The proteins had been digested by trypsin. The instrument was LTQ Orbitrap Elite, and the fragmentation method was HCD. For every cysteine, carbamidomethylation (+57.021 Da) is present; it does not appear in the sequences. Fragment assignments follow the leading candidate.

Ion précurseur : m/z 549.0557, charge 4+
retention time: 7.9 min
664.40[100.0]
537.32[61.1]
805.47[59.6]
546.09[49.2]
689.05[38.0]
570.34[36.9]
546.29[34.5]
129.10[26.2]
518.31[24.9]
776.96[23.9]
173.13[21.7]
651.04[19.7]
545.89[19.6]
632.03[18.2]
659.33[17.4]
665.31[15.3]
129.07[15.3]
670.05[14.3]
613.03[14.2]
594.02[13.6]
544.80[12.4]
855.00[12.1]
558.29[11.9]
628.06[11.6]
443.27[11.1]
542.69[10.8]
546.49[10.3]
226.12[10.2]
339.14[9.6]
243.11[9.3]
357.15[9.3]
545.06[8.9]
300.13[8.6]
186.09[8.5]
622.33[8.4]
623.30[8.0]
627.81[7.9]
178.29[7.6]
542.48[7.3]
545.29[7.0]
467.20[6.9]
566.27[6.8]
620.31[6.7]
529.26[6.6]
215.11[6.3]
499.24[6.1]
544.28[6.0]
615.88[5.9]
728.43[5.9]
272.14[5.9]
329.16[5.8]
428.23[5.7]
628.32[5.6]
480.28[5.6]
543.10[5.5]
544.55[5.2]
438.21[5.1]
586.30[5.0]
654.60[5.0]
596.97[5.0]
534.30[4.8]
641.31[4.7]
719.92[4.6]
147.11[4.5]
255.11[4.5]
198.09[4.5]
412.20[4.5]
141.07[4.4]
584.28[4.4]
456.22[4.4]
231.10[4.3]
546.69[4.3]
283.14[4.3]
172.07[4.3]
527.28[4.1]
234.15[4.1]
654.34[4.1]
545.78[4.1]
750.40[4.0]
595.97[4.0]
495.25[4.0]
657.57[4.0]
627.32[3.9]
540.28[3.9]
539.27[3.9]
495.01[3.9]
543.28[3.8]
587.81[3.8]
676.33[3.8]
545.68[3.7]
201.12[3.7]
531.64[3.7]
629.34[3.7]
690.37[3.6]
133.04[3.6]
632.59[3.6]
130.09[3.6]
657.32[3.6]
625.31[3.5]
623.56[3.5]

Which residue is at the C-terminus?
R (arginine).

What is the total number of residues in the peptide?
Length: 24 residues.

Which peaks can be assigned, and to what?
129.07 b2, 172.07 internal GGG, 186.09 b3, 215.11 a4, 226.12 internal PQ, 243.11 b4, 272.14 a5, 283.14 internal GPQ, 300.13 b5, 329.16 a6, 339.14 b6-H2O, 357.15 b6, 443.27 y12+++, 467.20 b8-H2O, 518.31 y14+++, 537.32 y15+++, 544.80 prec-NH3++++, 545.06 prec-NH3++++ isotope, 566.27 b9-H2O, 570.34 y16+++, 584.28 b9, 594.02 y17+++, 613.03 y18+++, 615.88 y11++, 632.03 y19+++, 651.04 y20+++, 664.40 y12++, 670.05 y21+++, 689.05 y22+++, 719.92 y13-NH3++, 728.43 y13++, 776.96 y14++, 805.47 y15++, 855.00 y16++

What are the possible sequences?
1) GAGGGGGAVGPQPSAKPRPKPPPR | 99%